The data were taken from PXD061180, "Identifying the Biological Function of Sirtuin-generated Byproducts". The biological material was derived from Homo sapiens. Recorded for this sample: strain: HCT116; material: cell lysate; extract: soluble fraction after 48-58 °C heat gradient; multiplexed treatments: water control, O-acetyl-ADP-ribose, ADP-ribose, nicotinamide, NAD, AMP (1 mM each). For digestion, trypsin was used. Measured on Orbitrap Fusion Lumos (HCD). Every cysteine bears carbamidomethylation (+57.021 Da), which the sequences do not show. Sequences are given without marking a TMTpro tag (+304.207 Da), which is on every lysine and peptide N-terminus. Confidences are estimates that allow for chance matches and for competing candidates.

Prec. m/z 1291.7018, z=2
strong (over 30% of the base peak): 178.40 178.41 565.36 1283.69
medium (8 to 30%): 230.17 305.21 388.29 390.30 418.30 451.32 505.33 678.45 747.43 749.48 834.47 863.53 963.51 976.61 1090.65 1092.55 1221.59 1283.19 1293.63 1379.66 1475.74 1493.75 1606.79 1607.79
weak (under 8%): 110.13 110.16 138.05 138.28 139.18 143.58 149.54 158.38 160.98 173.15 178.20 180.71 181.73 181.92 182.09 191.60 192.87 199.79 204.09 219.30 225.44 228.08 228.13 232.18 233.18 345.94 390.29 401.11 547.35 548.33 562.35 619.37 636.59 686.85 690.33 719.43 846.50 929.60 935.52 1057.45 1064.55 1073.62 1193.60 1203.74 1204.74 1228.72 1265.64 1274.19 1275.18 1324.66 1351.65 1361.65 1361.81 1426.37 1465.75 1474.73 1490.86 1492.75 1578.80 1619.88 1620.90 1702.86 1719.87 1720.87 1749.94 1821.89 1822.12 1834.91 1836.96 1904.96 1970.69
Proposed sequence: LSGGQSEEEASINLNAINK
Confidence: very strong
Formula: C97[13C]14H186N26[15N]4O39 | Precursor error: +1.8 ppm | Intensity explained: 63% | Bonds covered: 17 of 18 | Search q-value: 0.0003 | Source protein: Fructose-bisphosphate aldolase A (ALDOA, P04075) | Residues: 271-289 | Peptide ends: one end was not made by the enzyme
Peaks accounted for: [(451.32, "y1"), (565.36, "y2"), (678.45, "y3"), (749.48, "y4"), (863.53, "y5"), (976.61, "y6"), (1090.65, "y7"), (1203.74, "y8"), (1361.81, "y10"), (1490.86, "y11"), (1619.88, "y12"), (418.30, "b1"), (505.33, "b2"), (562.35, "b3"), (619.37, "b4"), (747.43, "b5"), (834.47, "b6"), (963.51, "b7"), (1092.55, "b8"), (1221.59, "b9"), (1379.66, "b11"), (1492.75, "b12"), (1606.79, "b13"), (1719.87, "b14"), (1904.96, "b16"), (547.35, "y2-H2O"), (548.33, "y2-NH3"), (846.50, "y5-NH3"), (1073.62, "y7-NH3"), (1361.65, "b11-H2O"), (1474.73, "b12-H2O"), (390.30, "a1"), (719.43, "a5"), (935.52, "a7"), (1064.55, "a8"), (1193.60, "a9"), (1578.80, "a13"), (1283.19, "prec-NH3^2"), (228.13, "IN internal"), (305.21, "intact tag"), (1204.74, "y8 isotope"), (1283.69, "prec-NH3^2 isotope"), (1475.74, "b12-H2O isotope"), (1607.79, "b13 isotope"), (1620.90, "y12 isotope"), (1720.87, "b14 isotope")]